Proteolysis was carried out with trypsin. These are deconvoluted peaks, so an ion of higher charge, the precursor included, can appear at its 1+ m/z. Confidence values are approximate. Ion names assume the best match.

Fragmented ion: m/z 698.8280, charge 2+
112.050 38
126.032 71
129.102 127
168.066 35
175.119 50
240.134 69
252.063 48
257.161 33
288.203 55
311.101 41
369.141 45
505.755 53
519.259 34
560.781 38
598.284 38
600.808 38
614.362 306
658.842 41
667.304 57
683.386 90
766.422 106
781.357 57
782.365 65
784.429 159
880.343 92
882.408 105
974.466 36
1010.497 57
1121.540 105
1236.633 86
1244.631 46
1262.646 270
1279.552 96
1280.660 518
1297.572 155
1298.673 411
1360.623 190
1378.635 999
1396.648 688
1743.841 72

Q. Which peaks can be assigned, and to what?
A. [(1396.648, "p"), (614.362, "y(5)"), (784.429, "y(7)-H3PO4"), (1121.540, "y(9)-NH3"), (882.408, "y(7)"), (880.343, "b(7)"), (683.386, "y(6)-H3PO4"), (782.365, "b(7)-H3PO4"), (1010.497, "y(8)"), (781.357, "y(6)"), (288.203, "y(2)"), (505.755, "y(8)(2+)"), (175.119, "y(1)"), (369.141, "b(3)-H2O"), (598.284, "b(5)-H2O"), (560.781, "y(9)-H2O(2+)")]

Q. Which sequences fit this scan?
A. EEQKTS(ph)PTQLR
Conf.: 0.99
Lower-ranked matches: none

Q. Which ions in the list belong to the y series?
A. y1, y2, y5, y6, y7 and y8.